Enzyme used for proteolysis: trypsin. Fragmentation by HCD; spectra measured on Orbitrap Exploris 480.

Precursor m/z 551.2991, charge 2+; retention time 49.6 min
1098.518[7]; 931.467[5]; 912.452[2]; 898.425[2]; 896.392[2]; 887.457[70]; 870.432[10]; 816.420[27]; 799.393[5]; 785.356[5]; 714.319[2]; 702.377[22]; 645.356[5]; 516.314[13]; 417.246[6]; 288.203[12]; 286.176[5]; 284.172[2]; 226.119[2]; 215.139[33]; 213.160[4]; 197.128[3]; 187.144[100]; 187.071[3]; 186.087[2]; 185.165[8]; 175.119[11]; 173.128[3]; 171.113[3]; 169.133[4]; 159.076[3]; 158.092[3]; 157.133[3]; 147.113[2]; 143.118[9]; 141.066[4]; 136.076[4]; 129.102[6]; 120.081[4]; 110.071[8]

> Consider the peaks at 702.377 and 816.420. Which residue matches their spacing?
The interval measures 114.043 and matches asparagine (N), residue mass 114.043.

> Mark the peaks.
175.12 [y(1)+ +R], 288.20 [y(2)+ +L], 417.25 [y(3)+ +E], 516.31 [y(4)+ +V], 645.36 [y(5)+ +E], 702.38 [y(6)+ +G], 816.42 [y(7)+ +N], 887.46 [y(8)+ +A], 215.14 [b(2)+ +TL], 286.18 [b(3)+ +A], 158.09 [y(1)-NH3+], 799.39 [y(7)-NH3+], 870.43 [y(8)-NH3+], 197.13 [b(2)-H2O+], 187.14 [a(2)+], 159.08 [GE-CO internal], 186.09 [AN internal], 187.07 [GE internal]

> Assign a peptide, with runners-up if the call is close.
TLANGEVELR (prob. 99%)

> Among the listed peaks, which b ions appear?
b2 and b3.

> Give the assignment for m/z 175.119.
m/z 175.119, ion y(1)+, the last residue (R), charge 1+.

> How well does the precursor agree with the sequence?
We calculate m/z 551.2986, so the error is +1.0 ppm.

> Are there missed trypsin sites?
No site was missed.